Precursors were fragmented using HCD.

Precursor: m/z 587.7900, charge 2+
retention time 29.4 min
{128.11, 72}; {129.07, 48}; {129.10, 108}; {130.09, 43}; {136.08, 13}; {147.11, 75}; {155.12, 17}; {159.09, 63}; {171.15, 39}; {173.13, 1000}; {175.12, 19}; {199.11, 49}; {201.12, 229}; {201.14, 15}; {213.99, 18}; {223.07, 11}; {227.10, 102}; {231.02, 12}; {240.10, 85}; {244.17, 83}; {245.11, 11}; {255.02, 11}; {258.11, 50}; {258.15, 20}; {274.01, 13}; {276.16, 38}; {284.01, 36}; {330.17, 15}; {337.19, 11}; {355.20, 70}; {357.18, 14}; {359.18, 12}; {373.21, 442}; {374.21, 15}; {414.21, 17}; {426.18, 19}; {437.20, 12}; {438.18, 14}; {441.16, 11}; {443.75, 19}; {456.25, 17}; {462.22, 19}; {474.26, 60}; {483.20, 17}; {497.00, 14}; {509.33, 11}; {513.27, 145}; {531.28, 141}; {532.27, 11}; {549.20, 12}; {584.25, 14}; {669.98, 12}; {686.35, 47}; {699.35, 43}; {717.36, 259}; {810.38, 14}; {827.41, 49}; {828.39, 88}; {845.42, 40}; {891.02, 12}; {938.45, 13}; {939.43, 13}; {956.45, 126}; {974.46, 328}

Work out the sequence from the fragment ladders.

At charge 2+, a precursor m/z of 587.7900 gives a neutral mass of 1173.565 Da.

y series, C-terminal residue first, counted from water plus a proton (19.018):
y1 147.11: +128.09 = K
y2 276.16: +129.05 = E
y3 373.21: +97.05 = P
y4 474.26: +101.05 = T
y5 531.28: +57.02 = G
y6 717.36: +186.08 = W
y7 845.42: +128.06 = Q
y8 974.46: +129.04 = E
Gap from the last y ion to MH+: 200.11 = a gap (could be L/I + S, or T + V, in either order)

We read the b series from the N-terminus, starting from a proton (1.007):
b2 201.12: +200.11 = a gap (could be L/I + S, or T + V, in either order)
b3 330.17: +129.05 = E

So far the sequence reads <200.11>EQWGTPEK, with masses in place of the unread parts.

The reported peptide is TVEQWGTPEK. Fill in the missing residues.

TV weighs 200.116, for the gap of 200.11.
Whole peptide: calculated 1173.567 Da, measured 1173.565.

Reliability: highly likely
Peak assignments:
m/z 147.11: y1
m/z 276.16: y2
m/z 373.21: y3
m/z 474.26: y4
m/z 531.28: y5
m/z 717.36: y6
m/z 359.18: y6 2+
m/z 845.42: y7
m/z 974.46: y8
m/z 201.12: b2
m/z 330.17: b3
m/z 129.10: y1-H2O
m/z 130.09: y1-NH3
m/z 258.15: y2-H2O
m/z 355.20: y3-H2O
m/z 456.25: y4-H2O
m/z 513.27: y5-H2O
m/z 699.35: y6-H2O
m/z 827.41: y7-H2O
m/z 828.39: y7-NH3
m/z 414.21: y7-H2O 2+
m/z 956.45: y8-H2O
m/z 173.13: a2
m/z 199.11: TP internal
m/z 227.10: PE internal
m/z 240.10: EQ-H2O internal
m/z 258.11: EQ internal
m/z 357.18: VEQ internal
m/z 159.09: W immonium